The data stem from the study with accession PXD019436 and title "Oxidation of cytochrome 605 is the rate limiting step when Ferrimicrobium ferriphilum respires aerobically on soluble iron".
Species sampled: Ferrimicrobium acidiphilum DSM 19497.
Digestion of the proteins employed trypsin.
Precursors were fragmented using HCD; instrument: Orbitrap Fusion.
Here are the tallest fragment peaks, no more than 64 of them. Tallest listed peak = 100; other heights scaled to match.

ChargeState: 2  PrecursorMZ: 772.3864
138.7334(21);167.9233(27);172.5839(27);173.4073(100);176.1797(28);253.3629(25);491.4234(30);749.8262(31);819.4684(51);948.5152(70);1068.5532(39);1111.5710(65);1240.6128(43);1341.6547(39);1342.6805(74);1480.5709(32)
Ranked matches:
* TTTEYEAQINFVK (90%)
Molecular formula: C69H106N16O24
Calculated monoisotopic mass: 1542.7566 Da
Precursor error: +1.1 ppm
Matched intensity: 38%
Cleavages seen: 5 of 12
Species: Ferrimicrobium acidiphilum
Order taken from the database: A7-K13
Annotated peaks:
y7	819.47
y8	948.52
y9	1111.57
y10	1240.61
y11	1341.65